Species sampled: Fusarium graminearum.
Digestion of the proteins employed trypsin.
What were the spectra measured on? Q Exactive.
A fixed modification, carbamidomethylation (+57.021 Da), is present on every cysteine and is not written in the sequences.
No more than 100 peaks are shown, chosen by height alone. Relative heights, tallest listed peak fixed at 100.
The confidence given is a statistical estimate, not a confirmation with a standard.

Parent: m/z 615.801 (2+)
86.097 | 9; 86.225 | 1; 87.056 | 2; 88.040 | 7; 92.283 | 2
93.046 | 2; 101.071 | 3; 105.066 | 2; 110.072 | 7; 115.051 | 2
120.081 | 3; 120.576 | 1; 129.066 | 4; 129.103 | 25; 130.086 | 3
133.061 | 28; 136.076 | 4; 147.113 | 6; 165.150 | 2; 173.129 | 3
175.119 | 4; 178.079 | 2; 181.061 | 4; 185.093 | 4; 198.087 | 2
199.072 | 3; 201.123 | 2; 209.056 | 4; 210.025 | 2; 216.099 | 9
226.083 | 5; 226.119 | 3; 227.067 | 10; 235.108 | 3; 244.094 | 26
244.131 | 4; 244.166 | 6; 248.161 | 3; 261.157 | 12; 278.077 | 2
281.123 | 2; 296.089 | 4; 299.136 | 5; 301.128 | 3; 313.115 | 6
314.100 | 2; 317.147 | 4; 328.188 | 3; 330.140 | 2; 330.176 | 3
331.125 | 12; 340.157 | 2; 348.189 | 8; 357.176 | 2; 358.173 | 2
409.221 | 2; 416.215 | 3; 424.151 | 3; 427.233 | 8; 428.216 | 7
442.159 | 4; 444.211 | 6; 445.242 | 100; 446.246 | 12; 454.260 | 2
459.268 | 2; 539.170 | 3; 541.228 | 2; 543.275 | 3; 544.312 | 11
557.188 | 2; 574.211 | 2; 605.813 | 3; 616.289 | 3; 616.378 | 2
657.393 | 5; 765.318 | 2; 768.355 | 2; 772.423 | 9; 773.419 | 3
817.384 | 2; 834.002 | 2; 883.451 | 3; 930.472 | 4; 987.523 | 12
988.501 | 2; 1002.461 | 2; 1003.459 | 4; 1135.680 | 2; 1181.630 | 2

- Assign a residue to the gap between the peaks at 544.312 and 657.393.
  Gap: 113.081 | Match: leucine or isoleucine (L/I) | Residue mass: 113.084

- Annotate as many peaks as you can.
  147.113,y1
261.157,y2
348.189,y3
445.242,y4
544.312,y5
657.393,y6
772.423,y7
987.523,y9
244.094,b2
331.125,b3
574.211,b5
129.103,y1-18
130.086,y1-17
244.131,y2-17
330.176,y3-18
427.233,y4-18
428.216,y4-17
883.451,y8-17
226.083,b2-18
227.067,b2-17
313.115,b3-18
314.100,b3-17
442.159,b4-17
557.188,b5-17
768.355,b7-18
88.040,a1
216.099,a2
185.093,PS internal
281.123,PSN-18 internal
299.136,PSN internal
328.188,DLV internal
357.176,QDL internal
444.211,SQDL internal
86.097,imm. L/I
87.056,imm. N
101.071,imm. Q
446.246,y4 isotope

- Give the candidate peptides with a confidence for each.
  DQSQDLVPSNK (0.99)

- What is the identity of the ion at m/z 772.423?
  It is y7 at m/z 772.423: the last 7 residues (DLVPSNK), charge 1+.

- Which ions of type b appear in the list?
  b2, b3 and b5.